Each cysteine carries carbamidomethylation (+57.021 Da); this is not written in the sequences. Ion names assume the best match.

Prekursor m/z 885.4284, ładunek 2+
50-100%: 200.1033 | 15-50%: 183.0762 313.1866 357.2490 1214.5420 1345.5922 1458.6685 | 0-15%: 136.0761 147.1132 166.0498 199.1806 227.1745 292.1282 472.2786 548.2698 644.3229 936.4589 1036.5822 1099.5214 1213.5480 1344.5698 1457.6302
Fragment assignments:
- 136.08: imm Y
- 147.11: y1
- 183.08: b2-NH3
- 199.18: int(II-CO)
- 200.10: b2
- 227.17: int(II)
- 292.13: int(YQ)
- 313.19: b3
- 357.25: y3
- 472.28: y4
- 644.32: y6
- 1213.55: y10
- 1344.57: y11
Peptide matches:
- AQIIMDYYQGDDPLK | high
Monoisotopic mass: 1768.8342 Da; Bonds covered: 8 of 14; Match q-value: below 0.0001; Protein match: Class 1b ribonucleoside-diphosphate reductase subunit beta (nrdF, A0ACD4B3N1); Neutral mass: 1768.842 Da

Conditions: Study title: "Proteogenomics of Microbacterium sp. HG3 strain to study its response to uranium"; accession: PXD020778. Sampled organism(s): Microbacterium sp. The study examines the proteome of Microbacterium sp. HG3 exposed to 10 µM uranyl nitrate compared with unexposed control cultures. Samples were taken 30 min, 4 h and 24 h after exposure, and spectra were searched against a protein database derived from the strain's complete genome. Sample conditions: strain: HG3. Enzyme: trypsin. The peptides were measured on Q Exactive HF.